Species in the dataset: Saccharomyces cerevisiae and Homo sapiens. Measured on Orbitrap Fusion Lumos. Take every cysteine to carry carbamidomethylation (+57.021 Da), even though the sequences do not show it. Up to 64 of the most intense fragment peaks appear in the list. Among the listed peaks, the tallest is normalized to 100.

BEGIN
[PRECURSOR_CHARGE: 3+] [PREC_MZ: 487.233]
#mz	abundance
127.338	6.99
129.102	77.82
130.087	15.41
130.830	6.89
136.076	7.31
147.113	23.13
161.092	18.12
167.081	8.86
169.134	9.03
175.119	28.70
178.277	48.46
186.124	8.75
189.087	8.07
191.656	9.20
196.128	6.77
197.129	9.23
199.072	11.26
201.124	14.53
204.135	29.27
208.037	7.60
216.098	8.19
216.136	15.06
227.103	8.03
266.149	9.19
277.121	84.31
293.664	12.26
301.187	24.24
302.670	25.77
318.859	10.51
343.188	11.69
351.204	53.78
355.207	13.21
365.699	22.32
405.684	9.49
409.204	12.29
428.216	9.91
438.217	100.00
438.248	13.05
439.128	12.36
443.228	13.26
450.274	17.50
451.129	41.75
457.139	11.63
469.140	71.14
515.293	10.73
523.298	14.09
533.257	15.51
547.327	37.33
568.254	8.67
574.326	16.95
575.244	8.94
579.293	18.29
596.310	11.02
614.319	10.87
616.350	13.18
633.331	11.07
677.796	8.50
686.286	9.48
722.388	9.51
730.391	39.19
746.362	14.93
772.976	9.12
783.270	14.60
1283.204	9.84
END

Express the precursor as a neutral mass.
1458.677 Da, found by subtracting 1.00728 from the m/z and multiplying the difference by 3.

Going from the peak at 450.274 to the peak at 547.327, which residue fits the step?
Measured gap 97.053 versus residue mass 97.053: a match to proline (P).

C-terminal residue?
Lysine, written K.

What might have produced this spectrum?
TSKESVNS(+79.97)PVFGK
Confidence in the match: very strong
Also possible: -

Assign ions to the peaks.
y1-18	129.10
y1-17	130.09
y1	147.11
a2	161.09
y2-18	186.12
b2	189.09
y2	204.14
y3	351.20
y7-98(2+)	365.70
y7-18(2+)	405.68
b4-18	428.22
y4	450.27
b5	533.26
y5	547.33
b6-18	614.32
y6-98	616.35
y7-98	730.39
b7	746.36

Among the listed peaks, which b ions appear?
b2, b5 and b7.

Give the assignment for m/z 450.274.
m/z 450.274 is y4: the last 4 residues (VFGK), charge 1+.

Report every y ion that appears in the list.
y1, y2, y3, y4 and y5.